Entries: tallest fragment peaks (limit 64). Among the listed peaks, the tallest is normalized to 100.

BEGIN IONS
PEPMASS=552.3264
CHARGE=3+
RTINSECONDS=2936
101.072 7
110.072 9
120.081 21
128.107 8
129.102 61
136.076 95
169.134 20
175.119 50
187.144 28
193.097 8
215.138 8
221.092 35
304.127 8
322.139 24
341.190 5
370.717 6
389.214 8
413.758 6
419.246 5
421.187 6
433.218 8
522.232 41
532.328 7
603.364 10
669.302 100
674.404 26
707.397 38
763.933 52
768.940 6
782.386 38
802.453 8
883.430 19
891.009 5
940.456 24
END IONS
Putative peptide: KINRPMLQAALMLR (confidence 0.99)
Chemical formula: C72H131N23O17S2
Matched intensity: 26%
Bond coverage: 9 of 13
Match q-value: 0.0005
Protein match: Bifunctional epoxide hydrolase 2 (EPHX2, P34913)
Organism: Homo sapiens
Order not shown by the fragments: N3-M6, M12-L13
Fragment assignments:
m/z 101.072: immonium Q
m/z 175.119: y1
m/z 370.717: b6++
m/z 419.246: y3
m/z 532.328: y4
m/z 603.364: y5
m/z 674.404: y6
m/z 707.397: y12++
m/z 763.933: y13++
m/z 802.453: y7

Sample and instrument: Source species: Homo sapiens. Sample conditions: run type: fraction series; material: kidney cortex biopsy, pooled; fraction: gel slice 12. Peptides were produced with trypsin as the protease. Mass spectrometer used: Q Exactive HF.